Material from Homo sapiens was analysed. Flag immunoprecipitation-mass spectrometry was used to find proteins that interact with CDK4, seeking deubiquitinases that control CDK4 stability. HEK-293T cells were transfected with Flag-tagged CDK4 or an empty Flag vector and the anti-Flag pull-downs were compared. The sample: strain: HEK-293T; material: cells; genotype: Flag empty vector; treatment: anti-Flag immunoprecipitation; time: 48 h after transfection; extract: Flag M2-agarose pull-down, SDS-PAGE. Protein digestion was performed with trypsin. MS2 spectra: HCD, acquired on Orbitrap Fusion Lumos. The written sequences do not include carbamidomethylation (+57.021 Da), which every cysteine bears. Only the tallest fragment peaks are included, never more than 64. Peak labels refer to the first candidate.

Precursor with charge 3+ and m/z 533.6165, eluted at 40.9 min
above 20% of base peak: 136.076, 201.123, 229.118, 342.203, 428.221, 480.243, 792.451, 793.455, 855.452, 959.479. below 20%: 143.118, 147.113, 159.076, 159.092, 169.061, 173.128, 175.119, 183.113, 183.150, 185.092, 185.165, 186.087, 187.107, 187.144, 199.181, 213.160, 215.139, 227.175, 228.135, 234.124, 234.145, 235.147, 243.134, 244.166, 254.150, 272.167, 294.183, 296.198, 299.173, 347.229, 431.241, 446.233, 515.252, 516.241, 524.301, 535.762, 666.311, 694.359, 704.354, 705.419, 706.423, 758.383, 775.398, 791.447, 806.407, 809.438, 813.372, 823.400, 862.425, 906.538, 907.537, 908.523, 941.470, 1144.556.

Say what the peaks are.
147.11 → y1
159.08 → int(SA)
185.09 → int(PS)
186.09 → int(GQ)
199.18 → int(LL-CO)
201.12 → a2
227.18 → int(LL)
229.12 → b2
294.18 → y2
299.17 → int(LGQ)
342.20 → b3
431.24 → y3
480.24 → y8^2
535.76 → y9-NH3^2
704.35 → y5
775.40 → y6
862.43 → y7
941.47 → y8-H2O
959.48 → y8
1144.56 → y10

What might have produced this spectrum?
LDLLGQPSACLHFK (99%)

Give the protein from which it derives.
VWFA and cache domain-containing protein 1 (CACHD1, Q5VU97), residues 632 to 645.